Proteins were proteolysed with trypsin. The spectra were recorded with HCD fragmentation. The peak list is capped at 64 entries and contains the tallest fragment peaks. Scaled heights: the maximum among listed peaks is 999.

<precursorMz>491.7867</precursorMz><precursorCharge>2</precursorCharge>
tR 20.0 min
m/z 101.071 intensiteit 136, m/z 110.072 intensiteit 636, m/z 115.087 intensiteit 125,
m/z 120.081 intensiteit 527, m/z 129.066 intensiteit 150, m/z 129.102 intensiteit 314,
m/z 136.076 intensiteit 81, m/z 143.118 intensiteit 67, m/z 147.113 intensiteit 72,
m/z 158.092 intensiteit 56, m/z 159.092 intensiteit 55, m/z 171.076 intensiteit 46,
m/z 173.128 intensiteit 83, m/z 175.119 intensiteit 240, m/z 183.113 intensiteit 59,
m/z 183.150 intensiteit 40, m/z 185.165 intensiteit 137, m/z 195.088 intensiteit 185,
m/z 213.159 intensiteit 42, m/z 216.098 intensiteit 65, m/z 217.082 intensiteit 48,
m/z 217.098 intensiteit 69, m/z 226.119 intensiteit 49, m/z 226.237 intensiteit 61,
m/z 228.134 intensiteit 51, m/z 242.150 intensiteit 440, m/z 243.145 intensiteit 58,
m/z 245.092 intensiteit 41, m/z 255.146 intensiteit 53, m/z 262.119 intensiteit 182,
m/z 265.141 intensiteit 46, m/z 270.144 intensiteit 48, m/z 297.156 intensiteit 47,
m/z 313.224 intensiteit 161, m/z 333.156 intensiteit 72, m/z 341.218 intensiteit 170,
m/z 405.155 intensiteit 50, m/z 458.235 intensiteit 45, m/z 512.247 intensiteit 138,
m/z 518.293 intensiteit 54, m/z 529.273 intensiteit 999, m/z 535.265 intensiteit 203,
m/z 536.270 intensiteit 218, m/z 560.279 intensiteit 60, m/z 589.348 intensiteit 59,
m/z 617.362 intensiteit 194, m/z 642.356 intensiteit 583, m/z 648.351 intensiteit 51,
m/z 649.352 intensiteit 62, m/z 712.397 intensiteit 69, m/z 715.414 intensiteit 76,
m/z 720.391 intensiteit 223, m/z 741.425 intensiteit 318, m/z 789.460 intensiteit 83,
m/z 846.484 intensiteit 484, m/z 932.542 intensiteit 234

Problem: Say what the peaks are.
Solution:
175.119: y1 +R
529.273: y4 +PQE
265.141: y4++
642.356: y5 +I
741.425: y6 +V
129.066: b2 +AG
242.150: b3 +L
341.218: b4 +V
158.092: y1-NH3
512.247: y4-NH3
101.071: a2
313.224: a4

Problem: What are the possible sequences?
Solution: AGLVIPQER
Confidence: high
Lower-ranked matches: n/a

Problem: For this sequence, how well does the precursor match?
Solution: m/z (calc) = 491.7876; error = -1.9 ppm.

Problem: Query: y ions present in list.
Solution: y1, y4, y5 and y6.